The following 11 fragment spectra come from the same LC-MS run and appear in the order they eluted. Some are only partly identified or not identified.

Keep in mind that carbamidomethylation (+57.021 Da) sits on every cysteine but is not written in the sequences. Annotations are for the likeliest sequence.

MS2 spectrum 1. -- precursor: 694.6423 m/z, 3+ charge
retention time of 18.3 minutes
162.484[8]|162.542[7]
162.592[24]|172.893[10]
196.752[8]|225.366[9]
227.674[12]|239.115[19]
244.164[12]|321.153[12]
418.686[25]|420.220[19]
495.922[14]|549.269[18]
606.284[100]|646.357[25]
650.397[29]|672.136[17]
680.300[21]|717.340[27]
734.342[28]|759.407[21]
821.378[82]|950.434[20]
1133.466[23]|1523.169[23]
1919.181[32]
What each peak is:
606.284	y6
821.378	y8
734.342	y7
950.434	y9
420.220	y4
549.269	y5
Sequences that fit:
  KHS(ph)LEVTQEESQGEASSR [tentative]
  KHSLEVT(ph)QEESQGEASSR [speculative]
Precursor neutral mass: 2080.905 Da

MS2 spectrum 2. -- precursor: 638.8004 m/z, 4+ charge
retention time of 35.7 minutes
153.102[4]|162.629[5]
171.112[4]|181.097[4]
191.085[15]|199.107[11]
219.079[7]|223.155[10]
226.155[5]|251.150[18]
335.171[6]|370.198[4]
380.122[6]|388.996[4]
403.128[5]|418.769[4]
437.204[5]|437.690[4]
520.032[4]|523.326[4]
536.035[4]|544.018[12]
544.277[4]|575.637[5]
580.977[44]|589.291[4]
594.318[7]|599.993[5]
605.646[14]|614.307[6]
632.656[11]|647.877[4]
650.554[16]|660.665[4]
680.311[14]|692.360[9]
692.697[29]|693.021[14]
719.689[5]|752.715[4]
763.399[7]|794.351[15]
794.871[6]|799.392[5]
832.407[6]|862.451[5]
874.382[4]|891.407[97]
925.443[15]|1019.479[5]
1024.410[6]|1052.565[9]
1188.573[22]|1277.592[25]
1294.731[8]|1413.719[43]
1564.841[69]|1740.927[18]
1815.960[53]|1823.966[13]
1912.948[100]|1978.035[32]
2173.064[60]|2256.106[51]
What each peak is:
2173.064	y19
2256.106	y20-H3PO4
580.977	y15^3
1978.035	y18-H3PO4
1740.927	y15
1823.966	y16-H3PO4
544.018	y19^4
199.107	b2
1294.731	y11
614.307	p-H3PO4^4
380.122	b3
862.451	y15-NH3^2
181.097	b2-H2O
171.112	a2
647.877	y11^2
Sequences that fit:
  TPT(ph)PPGT(ph)PPHDSSQLRPRPTPR [fair]
  T(ph)PTPPGT(ph)PPHDSSQLRPRPTPR [speculative]
Protein match: Rho GTPase-activating protein 17 (LOC113046657, A0A6P6JTX4)
Residues: 691-712
Precursor neutral mass: 2551.172 Da

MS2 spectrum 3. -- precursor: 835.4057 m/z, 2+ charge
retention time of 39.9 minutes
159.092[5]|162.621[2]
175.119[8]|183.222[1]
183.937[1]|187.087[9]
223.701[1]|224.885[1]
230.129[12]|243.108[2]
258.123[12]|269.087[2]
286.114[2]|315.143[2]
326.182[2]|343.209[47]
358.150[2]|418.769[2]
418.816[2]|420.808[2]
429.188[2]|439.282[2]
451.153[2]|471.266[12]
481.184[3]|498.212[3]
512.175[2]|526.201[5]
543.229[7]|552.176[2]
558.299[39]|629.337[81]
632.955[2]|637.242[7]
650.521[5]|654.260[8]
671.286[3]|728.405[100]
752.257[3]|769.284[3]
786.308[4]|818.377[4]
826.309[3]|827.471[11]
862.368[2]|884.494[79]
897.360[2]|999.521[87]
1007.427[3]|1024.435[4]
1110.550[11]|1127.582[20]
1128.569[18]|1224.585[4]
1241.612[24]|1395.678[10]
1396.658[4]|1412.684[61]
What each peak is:
728.405	y7
999.521	y10
629.337	y6
884.494	y9
1412.684	y14
343.209	y3
558.299	y5
1241.612	y12
1127.582	y11
471.266	y4
230.129	a2
258.123	b2
1110.550	y11-NH3
827.471	y8
175.119	y1
654.260	b6-NH3
543.229	b5
159.092	imm. W
526.201	b5-NH3
786.308	b7
1224.585	y12-NH3
826.309	b8-NH3
671.286	b6
769.284	b7-NH3
315.143	b3
326.182	y3-NH3
358.150	WGN internal
286.114	GNN internal
243.108	NQ internal
429.188	b4
Sequences that fit:
  AWGNNQDGVVASQPAR [firm]
Molecular formula: C70H108N24O24
Share of listed intensity explained: 87%
Backbone bonds with an ion: 13 of 15
Precursor neutral mass: 1668.797 Da

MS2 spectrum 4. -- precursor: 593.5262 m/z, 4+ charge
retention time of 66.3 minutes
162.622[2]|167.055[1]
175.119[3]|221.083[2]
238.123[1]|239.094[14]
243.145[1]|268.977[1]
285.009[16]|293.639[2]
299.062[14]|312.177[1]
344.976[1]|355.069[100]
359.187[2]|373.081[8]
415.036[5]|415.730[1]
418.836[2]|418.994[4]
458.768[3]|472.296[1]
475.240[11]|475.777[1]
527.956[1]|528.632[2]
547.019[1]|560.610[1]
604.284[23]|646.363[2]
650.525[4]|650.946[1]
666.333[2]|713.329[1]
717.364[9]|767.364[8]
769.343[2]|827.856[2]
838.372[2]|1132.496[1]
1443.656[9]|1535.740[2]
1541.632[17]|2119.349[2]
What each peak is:
604.284	y4
1541.632	b13
475.240	y3
717.364	y5
1443.656	b13-H3PO4
767.364	y12^2
175.119	y1
838.372	b7
666.333	y10^2
827.856	b14^2
359.187	y5^2
293.639	y4-H2O^2
312.177	y2
243.145	b2
415.730	y6^2
238.123	y3^2
Sequences that fit:
  KNSIS(ph)EVSDKEEDLLEYHR [tentative]
  KNS(ph)ISEVSDKEEDLLEYHR [tentative]
Precursor neutral mass: 2370.076 Da

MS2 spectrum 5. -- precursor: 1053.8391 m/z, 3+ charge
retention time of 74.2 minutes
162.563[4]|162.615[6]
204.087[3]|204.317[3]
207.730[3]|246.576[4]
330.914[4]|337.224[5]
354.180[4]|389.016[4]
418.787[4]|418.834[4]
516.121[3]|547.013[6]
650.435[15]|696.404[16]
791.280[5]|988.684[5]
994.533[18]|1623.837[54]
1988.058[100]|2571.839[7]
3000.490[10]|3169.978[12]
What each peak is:
1988.058	y20
1623.837	y16
994.533	y20^2
696.404	y6
Sequences that fit:
  SASTS(ph)PSQAFQPGPIPSSGAGSQKQPPQLNK [speculative]
  SAS(ph)TSPSQAFQPGPIPSSGAGSQKQPPQLNK [speculative]
  SASTSPS(ph)QAFQPGPIPSSGAGSQKQPPQLNK [speculative]
  S(ph)ASTSPSQAFQPGPIPSSGAGSQKQPPQLNK [speculative]
Precursor neutral mass: 3158.495 Da

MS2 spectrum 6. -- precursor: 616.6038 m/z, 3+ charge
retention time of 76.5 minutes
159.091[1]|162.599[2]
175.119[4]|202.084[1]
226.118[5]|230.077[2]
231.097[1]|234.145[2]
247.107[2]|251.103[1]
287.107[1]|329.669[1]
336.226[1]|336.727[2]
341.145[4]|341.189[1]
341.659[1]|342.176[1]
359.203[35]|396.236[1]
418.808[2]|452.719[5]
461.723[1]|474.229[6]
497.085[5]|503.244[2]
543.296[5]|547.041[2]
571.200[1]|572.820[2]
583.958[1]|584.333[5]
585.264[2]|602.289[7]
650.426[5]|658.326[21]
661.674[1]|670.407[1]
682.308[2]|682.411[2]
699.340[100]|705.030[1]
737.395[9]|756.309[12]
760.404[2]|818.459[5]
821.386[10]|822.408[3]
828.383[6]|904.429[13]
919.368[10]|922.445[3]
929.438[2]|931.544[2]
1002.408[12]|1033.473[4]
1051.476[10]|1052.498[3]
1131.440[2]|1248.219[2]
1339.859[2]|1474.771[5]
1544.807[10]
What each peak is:
699.340	y6
359.203	y3
658.326	b6-H3PO4
756.309	b6
1002.408	b8-H2O
1051.476	b9-H3PO4
821.386	b7-H3PO4
919.368	b7
602.289	y5
474.229	y4
828.383	y7
226.118	PQ internal
175.119	y1
341.145	PQD internal
922.445	b8-H3PO4
929.438	y8
1131.440	b9-H2O
682.308	y6-NH3
585.264	y5-NH3
461.723	b8-H3PO4^2
329.669	b6-H3PO4^2
342.176	y3-NH3
231.097	TE internal
341.189	y3-H2O
341.659	y6-NH3^2
396.236	b4-H3PO4
Sequences that fit:
  RGLS(ph)FDYTEPQDPSR [firm]
Molecular formula: C76H115N22O30P
Share of listed intensity explained: 69%
Backbone bonds with an ion: 8 of 14
Precursor neutral mass: 1846.790 Da

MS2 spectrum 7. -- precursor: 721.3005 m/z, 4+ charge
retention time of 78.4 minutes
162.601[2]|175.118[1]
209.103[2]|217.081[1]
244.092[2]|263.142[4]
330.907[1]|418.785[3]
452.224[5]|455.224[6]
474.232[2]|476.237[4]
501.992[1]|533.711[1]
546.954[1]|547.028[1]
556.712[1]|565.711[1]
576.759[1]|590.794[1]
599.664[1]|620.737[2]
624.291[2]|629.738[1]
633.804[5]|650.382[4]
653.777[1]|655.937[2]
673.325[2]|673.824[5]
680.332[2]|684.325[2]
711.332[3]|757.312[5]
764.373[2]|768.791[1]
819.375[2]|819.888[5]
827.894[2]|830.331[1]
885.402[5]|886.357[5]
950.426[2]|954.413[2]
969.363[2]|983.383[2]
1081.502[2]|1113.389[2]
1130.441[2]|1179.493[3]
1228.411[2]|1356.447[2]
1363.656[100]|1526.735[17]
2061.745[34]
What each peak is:
1363.656	y11
1526.735	y12
455.224	y11^3
452.224	y3
885.402	y14^2
633.804	y10^2
673.824	y11-NH3^2
886.357	b8-H3PO4
757.312	b7-H3PO4
476.237	y7^2
827.894	y13^2
1228.411	b10
1356.447	b11
680.332	y5
1113.389	b9
1130.441	b10-H3PO4
673.325	y11-H2O^2
819.375	y13-NH3^2
244.092	DQ internal
684.325	PSLDRD internal
565.711	b10-H3PO4^2
629.738	b11-H3PO4^2
217.081	b2
175.118	y1
Sequences that fit:
  DTERGS(ph)EEEDQYPSLDRDLDYNR [good]
Molecular formula: C114H173N34O52P
Share of listed intensity explained: 66%
Backbone bonds with an ion: 10 of 22
Protein match: Microtubule-associated protein 1B-like isoform X1 (LOC113066880, A0A6P6ME03)
Residues: 2389-2411
Precursor neutral mass: 2881.173 Da

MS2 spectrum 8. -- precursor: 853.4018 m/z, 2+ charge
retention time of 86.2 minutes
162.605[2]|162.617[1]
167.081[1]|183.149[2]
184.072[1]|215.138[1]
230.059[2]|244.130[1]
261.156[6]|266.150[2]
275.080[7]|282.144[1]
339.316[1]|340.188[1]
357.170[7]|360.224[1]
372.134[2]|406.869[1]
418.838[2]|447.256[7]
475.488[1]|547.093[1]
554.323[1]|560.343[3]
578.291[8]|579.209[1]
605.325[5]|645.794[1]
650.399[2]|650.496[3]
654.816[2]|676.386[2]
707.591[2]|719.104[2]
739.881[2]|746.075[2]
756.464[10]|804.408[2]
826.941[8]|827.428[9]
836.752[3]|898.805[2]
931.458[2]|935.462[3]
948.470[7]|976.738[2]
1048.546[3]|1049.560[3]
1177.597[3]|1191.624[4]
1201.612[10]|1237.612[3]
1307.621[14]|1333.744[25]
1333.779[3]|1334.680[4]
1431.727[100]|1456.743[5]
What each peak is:
1431.727	y13
1333.744	y13-H3PO4
756.464	y7
275.080	b2
447.256	y4
261.156	y2
1334.680	y12
560.343	y5
1237.612	y11
804.408	p-H3PO4^2
372.134	b3
360.224	y3
282.144	PPS internal
244.130	y2-NH3
Sequences that fit:
  CNPPSLNS(ph)PVLSVNK [good]
  CNPPS(ph)LNSPVLSVNK [speculative]
Molecular formula: C69H117N20O26PS
Share of listed intensity explained: 55%
Backbone bonds with an ion: 8 of 14
Protein match: phospholipase A2 (LOC113065020, A0A6P6M5S0)
Residues: 413-427
Precursor neutral mass: 1704.789 Da

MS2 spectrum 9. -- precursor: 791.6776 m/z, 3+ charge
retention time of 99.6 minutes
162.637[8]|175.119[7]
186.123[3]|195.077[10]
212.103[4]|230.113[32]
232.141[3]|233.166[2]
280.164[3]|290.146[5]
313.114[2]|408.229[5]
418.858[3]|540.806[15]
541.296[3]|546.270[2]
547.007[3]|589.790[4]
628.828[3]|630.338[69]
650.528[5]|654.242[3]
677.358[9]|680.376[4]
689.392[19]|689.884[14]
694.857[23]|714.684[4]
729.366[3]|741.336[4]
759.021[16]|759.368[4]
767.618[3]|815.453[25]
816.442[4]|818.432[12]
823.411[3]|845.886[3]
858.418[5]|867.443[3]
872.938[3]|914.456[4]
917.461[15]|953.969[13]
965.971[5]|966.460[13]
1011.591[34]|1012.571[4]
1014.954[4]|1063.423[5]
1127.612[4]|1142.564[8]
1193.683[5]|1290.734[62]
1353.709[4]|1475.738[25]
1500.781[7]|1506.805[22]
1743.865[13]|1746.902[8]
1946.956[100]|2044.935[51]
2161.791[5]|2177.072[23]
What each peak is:
630.338	y6
1290.734	y13-H3PO4
1011.591	y10
230.113	b2
1475.738	y14
815.453	y8
694.857	y13^2
1506.805	y15-H3PO4
689.392	y14-H3PO4^2
759.021	p-H3PO4^3
540.806	y11-H3PO4^2
966.460	y18-H3PO4^2
818.432	y16-H3PO4^2
175.119	y1
858.418	y16-H2O^2
408.229	y8^2
1193.683	y12-H3PO4
589.790	y11^2
212.103	b2-H2O
186.123	GK internal
729.366	y14-H2O^2
232.141	y2
Sequences that fit:
  TQNS(ph)EEESPLS(ph)PVGKPMGIGR [good]
  TQNSEEES(ph)PLS(ph)PVGKPMGIGR [speculative]
Molecular formula: C92H155N27O40P2S
Share of listed intensity explained: 51%
Backbone bonds with an ion: 9 of 20
Precursor neutral mass: 2372.011 Da

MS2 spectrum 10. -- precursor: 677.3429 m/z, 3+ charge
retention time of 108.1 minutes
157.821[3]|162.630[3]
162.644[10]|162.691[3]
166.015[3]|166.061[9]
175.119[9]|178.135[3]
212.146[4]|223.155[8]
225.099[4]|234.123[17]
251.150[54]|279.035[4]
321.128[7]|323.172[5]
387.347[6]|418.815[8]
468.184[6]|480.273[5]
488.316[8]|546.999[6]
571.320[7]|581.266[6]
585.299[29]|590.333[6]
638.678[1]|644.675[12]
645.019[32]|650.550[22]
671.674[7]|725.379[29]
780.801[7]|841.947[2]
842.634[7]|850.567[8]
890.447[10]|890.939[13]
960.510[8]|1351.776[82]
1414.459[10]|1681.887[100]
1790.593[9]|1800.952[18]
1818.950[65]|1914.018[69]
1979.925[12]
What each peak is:
1681.887	y15-H3PO4
1351.776	y12-H3PO4
1818.950	y16-H3PO4
251.150	b2
725.379	y12^2
644.675	p-H3PO4^3
890.447	y15^2
175.119	y1
223.155	a2
488.316	y4
571.320	y10-H3PO4^2
671.674	p-NH3^3
581.266	b5
468.184	HSQD internal
480.273	y8^2
225.099	HS internal
Sequences that fit:
  LHSQDPLLS(ph)PDKMLSLR [good]
Molecular formula: C85H145N24O29PS
Share of listed intensity explained: 55%
Backbone bonds with an ion: 5 of 16
Precursor neutral mass: 2029.007 Da

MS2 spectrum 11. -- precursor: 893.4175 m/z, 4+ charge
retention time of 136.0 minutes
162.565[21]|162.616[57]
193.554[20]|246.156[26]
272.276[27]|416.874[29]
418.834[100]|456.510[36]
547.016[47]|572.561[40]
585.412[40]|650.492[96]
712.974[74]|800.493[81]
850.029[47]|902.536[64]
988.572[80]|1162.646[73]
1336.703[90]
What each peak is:
1336.703	y13
800.493	y7
988.572	y9
1162.646	y11
585.412	y5
246.156	y2
Sequences that fit:
  CRS(ph)QEDLLDGLKEMQHDVSSSSSTSQLLLAR [tentative]
Precursor neutral mass: 3569.641 Da

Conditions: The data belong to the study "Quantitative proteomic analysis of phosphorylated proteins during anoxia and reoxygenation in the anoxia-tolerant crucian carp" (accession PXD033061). The specimen is from Carassius carassius. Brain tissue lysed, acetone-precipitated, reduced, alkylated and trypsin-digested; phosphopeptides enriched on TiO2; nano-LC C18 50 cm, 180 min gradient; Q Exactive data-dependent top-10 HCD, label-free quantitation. Conditions of this sample: material: brain; extract: phosphopeptides (TiO2 enrichment). Digestion protease: trypsin. The instrument was Q Exactive.